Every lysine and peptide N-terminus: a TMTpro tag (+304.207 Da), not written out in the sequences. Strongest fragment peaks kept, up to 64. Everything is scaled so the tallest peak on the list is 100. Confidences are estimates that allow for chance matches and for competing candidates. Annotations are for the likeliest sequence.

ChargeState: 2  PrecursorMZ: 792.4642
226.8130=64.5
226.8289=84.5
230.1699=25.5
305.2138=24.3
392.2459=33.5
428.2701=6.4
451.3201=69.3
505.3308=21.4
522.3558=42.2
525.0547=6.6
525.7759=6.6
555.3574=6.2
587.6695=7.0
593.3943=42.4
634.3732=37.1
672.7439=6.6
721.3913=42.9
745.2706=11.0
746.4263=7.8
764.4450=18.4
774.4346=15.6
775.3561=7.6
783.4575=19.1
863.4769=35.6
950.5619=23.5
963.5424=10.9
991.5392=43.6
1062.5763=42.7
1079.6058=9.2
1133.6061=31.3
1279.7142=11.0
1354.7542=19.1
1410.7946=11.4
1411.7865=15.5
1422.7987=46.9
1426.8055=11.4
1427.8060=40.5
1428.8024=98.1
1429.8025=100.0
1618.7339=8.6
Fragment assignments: 305.2138 = intact tag; 392.2459 = b1; 451.3201 = y1; 505.3308 = b2; 522.3558 = y2; 593.3943 = y3; 634.3732 = b3; 774.4346 = b5-18; 783.4575 = precursor-18(2+); 863.4769 = b6; 950.5619 = y7; 963.5424 = a7; 991.5392 = b7; 1062.5763 = b8; 1079.6058 = y8; 1133.6061 = b9
Best hit: SLESAAQAAK [99%]
Mods: only the fixed ones; Theoretical neutral mass: 1582.9176 Da; Precursor mass error: -2.3 ppm; Intensity explained: 43%; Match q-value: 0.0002; Measured neutral mass: 1582.914 Da

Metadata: The digest was prepared with trypsin. Tandem mass spectra were obtained on Orbitrap Fusion Lumos.